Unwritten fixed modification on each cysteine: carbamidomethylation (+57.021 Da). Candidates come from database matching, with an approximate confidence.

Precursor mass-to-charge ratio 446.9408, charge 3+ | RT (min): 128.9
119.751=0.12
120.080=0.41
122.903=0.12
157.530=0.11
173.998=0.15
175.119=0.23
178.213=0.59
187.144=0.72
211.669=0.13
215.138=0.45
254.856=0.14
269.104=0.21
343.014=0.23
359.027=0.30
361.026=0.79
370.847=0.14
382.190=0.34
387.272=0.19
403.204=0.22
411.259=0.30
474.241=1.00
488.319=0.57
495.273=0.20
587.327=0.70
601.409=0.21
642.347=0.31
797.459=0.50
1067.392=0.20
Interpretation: TLTLLPLLANNR, high
PTMs: none
Precursor error: -1.9 ppm
Protein: S-arrestin (SAG, P10523)
Taxon: Homo sapiens
Observed mass: 1337.801 Da
Residues the ladder does not order: T1-L2, T3-L5, P6-L7
Interpreted peaks: 175.119 (y1) | 187.144 (a2) | 215.138 (b2) | 403.204 (y3) | 411.259 (b4-H2O) | 474.241 (y4) | 587.327 (y5) | 797.459 (y7)

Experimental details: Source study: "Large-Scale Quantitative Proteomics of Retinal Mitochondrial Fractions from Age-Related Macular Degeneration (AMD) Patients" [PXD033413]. Sample organism: Homo sapiens. The sample: material: retinal pigment epithelium, organelle-enriched fraction; clinical group: no AMD (Minnesota Grading System stage 1). Protein cleavage by trypsin. The peptides were measured on Orbitrap Fusion Lumos.